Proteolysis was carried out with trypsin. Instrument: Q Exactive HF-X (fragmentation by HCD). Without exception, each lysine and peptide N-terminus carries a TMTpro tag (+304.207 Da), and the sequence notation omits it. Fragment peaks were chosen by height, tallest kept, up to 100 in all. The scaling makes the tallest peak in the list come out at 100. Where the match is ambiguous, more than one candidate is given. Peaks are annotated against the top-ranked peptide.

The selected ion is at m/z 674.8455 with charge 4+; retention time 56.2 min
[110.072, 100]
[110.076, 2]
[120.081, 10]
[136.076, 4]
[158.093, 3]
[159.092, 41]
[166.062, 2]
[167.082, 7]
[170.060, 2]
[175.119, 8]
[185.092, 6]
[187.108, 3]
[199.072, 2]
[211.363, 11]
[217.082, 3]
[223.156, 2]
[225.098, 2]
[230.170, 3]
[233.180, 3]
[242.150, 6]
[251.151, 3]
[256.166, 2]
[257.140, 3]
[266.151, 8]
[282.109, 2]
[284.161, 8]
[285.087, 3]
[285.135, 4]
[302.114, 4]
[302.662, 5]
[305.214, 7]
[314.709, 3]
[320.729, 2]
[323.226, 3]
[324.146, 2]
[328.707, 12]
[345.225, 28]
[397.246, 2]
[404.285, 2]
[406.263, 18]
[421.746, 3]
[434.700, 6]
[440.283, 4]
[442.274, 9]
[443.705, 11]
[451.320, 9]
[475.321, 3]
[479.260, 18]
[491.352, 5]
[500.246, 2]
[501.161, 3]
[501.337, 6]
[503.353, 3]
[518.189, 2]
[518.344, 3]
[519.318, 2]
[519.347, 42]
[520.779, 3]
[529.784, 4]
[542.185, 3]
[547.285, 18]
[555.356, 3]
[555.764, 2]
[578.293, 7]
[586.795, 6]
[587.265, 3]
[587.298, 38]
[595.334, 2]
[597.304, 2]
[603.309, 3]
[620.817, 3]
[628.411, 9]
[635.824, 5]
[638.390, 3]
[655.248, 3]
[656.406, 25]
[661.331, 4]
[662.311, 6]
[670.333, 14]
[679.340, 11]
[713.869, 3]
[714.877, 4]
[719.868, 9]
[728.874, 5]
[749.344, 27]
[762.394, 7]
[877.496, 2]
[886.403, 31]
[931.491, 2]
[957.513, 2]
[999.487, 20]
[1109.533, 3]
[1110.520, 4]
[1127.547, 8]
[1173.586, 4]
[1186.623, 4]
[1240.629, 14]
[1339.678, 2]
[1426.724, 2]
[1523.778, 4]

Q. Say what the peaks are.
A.
| m/z | ion |
|---|---|
| 110.072 | Imm-H |
| 519.347 | b(2) |
| 159.092 | Imm-W |
| 587.298 | b(7)(2+) |
| 886.403 | y(8) |
| 345.225 | y(3) |
| 749.344 | y(7) |
| 656.406 | b(3) |
| 999.487 | y(9) |
| 406.263 | b(1) |
| 479.260 | b(5)(2+) |
| 547.285 | y(5) |
| 1240.629 | y(11) |
| 328.707 | b(3)(2+) |
| 443.705 | y(8)(2+) |
| 679.340 | b(9)(2+) |
| 719.868 | b(10)-18(2+) |
| 628.411 | a(3) |
| 175.119 | y(1) |
| 284.161 | int(PSV) |
| 1127.547 | y(10) |
| 266.151 | int(PSV-18) |
| 167.082 | int(PS-18) |
| 578.293 | b(7)-18(2+) |
| 305.214 | whole tag |
| 762.394 | y(14)(2+) |
| 434.700 | y(8)-18(2+) |
| 185.092 | int(PS) |
| 662.311 | y(6) |
| 242.150 | int(LQ) |
| 501.337 | b(2)-18 |
| 635.824 | b(8)(2+) |
| 491.352 | a(2) |
| 728.874 | b(10)(2+) |
| 1173.586 | b(7) |
| 529.784 | b(6)(2+) |
| 1110.520 | y(10)-17 |
| 302.114 | int(WD) |
| 1523.778 | y(14) |
| 158.093 | y(1)-17 |
| 520.779 | b(6)-18(2+) |
| 421.746 | b(4)(2+) |
| 217.082 | int(DT) |
| 1109.533 | y(10)-18 |
| 251.151 | int(LH) |
| 620.817 | y(11)(2+) |
| 187.108 | int(SV) |
| 713.869 | y(13)(2+) |
| 638.390 | b(3)-18 |
| 324.146 | int(HW) |
| 223.156 | int(LH-28) |
| 397.246 | int(PSVL) |
| 500.246 | y(9)(2+) |
| 518.189 | int(WDTD) |
| 957.513 | b(5) |
| 225.098 | int(HS) |
| 555.764 | y(10)-17(2+) |
| 199.072 | int(DT-18) |
| 1426.724 | y(13) |

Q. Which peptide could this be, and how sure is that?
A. {"TLHWDTDPSVLQLHSDSDLGR": "99%"}